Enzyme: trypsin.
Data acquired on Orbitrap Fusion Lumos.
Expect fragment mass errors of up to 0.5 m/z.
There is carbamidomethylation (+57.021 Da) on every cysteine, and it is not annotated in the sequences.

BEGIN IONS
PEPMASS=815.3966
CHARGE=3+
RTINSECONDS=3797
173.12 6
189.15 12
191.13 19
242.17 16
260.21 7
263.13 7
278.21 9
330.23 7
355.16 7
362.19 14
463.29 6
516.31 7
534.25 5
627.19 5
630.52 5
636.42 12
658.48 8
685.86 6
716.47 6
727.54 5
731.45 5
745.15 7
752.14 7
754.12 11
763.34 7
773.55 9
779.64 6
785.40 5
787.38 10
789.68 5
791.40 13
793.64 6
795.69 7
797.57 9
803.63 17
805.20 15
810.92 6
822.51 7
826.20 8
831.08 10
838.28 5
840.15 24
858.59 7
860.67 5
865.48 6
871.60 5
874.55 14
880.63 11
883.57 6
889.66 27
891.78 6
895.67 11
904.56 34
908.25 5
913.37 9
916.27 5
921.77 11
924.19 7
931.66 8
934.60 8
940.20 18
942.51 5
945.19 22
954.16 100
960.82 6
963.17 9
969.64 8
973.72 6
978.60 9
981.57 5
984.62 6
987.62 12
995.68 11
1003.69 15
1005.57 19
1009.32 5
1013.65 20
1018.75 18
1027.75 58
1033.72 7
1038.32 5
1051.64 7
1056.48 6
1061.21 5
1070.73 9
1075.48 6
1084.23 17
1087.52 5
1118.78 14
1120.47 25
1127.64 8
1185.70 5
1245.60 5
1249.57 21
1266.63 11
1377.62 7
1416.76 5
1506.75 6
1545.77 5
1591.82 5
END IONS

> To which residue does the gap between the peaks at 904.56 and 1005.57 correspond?
Taking the difference yields 101.01, in agreement with threonine (T), residue mass 101.05.

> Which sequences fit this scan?
M(+15.99)DVTAKELTDEKETAVEFLSTA (confident, 99%)

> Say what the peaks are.
y(2) (191.13), y(3) (278.21), b(2) (263.13), b(3) (362.19), b(4) (463.29), b(5) (534.25), b(7) (791.40), b(8) (904.56), b(9) (1005.57), b(10) (1120.47), b(11) (1249.57), b(12) (1377.62), b(13) (1506.75), b(13)(2+) (754.12), b(15)(2+) (840.15), b(16)(2+) (889.66), b(17)(2+) (954.16), b(17)(3+) (636.42), b(18)(2+) (1027.75), b(19)(2+) (1084.23), b(20)(2+) (1127.64), y(2)-H2O (173.12), y(3)-H2O (260.21), b(5)-H2O (516.31), b(15)-H2O(2+) (831.08), b(16)-H2O(2+) (880.63), b(17)-H2O(2+) (945.19), b(18)-H2O(2+) (1018.75), b(20)-H2O(2+) (1118.78)

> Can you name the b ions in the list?
b2, b3, b4, b5, b7, b8, b9, b10, b11, b12, b13, b15, b16, b17, b18, b19 and b20.

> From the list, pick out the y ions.
y2 and y3.

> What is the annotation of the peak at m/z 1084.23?
The ion b(19)(2+) accounts for m/z 1084.23: the first 19 residues (MDVTAKELTDEKETAVEFL), charge 2+.